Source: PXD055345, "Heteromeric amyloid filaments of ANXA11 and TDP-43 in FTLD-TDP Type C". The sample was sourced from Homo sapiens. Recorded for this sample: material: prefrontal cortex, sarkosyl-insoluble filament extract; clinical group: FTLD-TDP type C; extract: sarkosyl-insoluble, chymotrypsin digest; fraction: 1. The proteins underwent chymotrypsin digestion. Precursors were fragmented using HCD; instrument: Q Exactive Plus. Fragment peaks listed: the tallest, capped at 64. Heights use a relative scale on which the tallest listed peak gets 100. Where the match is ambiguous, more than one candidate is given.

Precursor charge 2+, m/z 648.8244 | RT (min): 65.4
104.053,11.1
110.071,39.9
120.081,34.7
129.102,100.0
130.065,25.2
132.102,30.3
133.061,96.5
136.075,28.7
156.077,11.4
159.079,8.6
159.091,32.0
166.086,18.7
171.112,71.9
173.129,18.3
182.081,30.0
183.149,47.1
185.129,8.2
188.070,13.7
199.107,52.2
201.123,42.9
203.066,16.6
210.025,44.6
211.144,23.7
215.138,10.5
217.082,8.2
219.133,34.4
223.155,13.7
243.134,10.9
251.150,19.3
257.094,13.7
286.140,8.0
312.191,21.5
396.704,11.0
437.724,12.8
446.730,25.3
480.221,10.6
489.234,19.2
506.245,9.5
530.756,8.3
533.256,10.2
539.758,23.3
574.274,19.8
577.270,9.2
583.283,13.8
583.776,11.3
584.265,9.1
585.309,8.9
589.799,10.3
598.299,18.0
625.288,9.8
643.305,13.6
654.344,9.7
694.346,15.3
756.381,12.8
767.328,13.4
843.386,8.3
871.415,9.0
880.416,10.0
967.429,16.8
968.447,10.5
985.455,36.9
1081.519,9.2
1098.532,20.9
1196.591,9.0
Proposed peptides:
- TPINDLHTADSL	very strong, 99%
Error: -1.2 ppm | Backbone bonds with an ion: 10 of 11 | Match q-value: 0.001 | Protein: Beta-adducin (ADD2, P35612) | Residues: 113-124 | Species: Homo sapiens | Neutral mass: 1295.634 Da
Annotated peaks:
110.071: imm H
132.102: y1
171.112: a2
183.149: int PI-CO
199.107: b2
201.123: y2-H2O
203.066: int DS
211.144: int PI
219.133: y2
223.155: int LH-CO
251.150: int LH
312.191: b3
437.724: b8-H2O 2+
446.730: b8 2+
480.221: int NDLH
506.245: y5
530.756: b10-H2O 2+
539.758: b10 2+
574.274: b11-H2O 2+
583.283: b11 2+
598.299: y11 2+
625.288: y6-H2O
643.305: y6
654.344: b6
756.381: y7
871.415: y8
967.429: y9-H2O
985.455: y9
1081.519: y10-NH3
1098.532: y10